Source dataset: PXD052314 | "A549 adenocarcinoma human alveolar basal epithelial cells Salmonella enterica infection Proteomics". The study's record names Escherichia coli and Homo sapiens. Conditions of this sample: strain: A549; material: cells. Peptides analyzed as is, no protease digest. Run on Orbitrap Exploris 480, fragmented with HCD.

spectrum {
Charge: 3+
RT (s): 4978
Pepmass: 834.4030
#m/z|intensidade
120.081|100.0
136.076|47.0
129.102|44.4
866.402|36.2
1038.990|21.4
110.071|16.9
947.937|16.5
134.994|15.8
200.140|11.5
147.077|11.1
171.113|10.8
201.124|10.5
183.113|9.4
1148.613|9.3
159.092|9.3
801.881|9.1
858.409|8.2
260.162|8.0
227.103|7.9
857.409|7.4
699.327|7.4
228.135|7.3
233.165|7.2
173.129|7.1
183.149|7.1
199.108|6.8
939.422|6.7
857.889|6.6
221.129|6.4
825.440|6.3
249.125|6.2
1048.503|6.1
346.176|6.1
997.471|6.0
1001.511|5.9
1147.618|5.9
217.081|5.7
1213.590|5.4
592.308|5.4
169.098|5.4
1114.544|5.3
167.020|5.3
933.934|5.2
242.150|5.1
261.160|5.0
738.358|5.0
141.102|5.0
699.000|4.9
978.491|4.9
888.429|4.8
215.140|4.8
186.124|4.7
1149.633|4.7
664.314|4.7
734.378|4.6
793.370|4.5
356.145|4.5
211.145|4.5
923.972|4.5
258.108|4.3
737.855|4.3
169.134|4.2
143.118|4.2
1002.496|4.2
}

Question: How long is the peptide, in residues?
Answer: A total of 21 residues.

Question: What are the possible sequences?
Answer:
1. DLDRNKDQEVNFQEYVTFLGA, 99%

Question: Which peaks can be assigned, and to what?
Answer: {"147.08": "y2", "260.16": "y3", "857.41": "b7", "1213.59": "b10", "664.31": "b11^2", "737.86": "b12^2", "801.88": "b13^2", "866.40": "b14^2", "947.94": "b15^2", "997.47": "b16^2", "242.15": "y3-H2O", "793.37": "b13-NH3^2", "857.89": "b14-NH3^2", "939.42": "b15-NH3^2", "1038.99": "b17-H2O^2", "201.12": "a2", "143.12": "internal-LG-CO", "171.11": "internal-LG", "221.13": "internal-TF-CO", "233.17": "internal-FL-CO", "249.13": "internal-TF", "258.11": "internal-QE", "261.16": "internal-FL", "120.08": "immonium F", "136.08": "immonium Y", "738.36": "b12^2 iso1"}

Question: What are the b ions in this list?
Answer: b7, b10, b11, b12, b13, b14, b15 and b16.

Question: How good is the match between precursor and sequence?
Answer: Theory gives m/z 834.4030; the error is then +0.1 ppm.

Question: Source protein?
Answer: Protein S100-A6 (S100A6, P06703, Homo sapiens), residues 59 to 79.